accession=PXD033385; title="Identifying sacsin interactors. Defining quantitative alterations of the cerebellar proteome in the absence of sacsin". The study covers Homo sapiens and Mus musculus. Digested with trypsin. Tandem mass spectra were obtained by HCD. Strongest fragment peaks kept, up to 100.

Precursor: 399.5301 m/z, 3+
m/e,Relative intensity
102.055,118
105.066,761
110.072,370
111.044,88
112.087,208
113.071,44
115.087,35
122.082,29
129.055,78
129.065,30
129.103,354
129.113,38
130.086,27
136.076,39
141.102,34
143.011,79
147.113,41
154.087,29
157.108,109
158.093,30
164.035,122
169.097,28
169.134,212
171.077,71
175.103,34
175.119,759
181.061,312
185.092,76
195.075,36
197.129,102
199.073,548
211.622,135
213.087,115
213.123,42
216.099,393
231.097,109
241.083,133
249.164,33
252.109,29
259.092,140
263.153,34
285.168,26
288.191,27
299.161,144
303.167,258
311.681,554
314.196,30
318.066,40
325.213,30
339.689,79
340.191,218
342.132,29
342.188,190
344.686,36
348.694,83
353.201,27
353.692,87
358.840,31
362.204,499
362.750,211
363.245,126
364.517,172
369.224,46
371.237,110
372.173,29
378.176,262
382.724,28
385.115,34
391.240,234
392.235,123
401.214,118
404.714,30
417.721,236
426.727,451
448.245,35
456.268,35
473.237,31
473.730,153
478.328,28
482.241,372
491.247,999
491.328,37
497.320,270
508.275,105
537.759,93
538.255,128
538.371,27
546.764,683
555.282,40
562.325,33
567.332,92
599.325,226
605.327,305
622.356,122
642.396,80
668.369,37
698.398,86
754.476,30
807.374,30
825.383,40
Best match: SQEETPGHRR, probability 99%
Mods: none | Chemical formula: C47H77N19O18 | Intensity explained: 54% | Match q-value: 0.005 | Observed mass: 1195.568 Da | Order not fixed by the main ion series: G7-R9
Peak identities: 175.119 is y1; 263.153 is y4++; 622.356 is y5; 311.681 is y5++; 362.204 is y6++; 426.727 is y7++; 491.247 is y8++; 555.282 is y9++; 216.099 is b2; 157.108 is y1-H2O; 158.093 is y1-NH3; 314.196 is y2-NH3; 508.275 is y4-NH3; 605.327 is y5-NH3; 303.167 is y5-NH3++; 353.201 is y6-H2O++; 353.692 is y6-NH3++; 417.721 is y7-H2O++; 482.241 is y8-H2O++; 546.764 is y9-NH3++; 199.073 is b2-NH3; 213.087 is internal-ET-H2O; 231.097 is internal-ET; 241.083 is internal-EE-H2O; 259.092 is internal-EE; 448.245 is internal-PGHR; 102.055 is immonium E; 110.072 is immonium H; 112.087 is immonium R-NH3; 129.113 is immonium R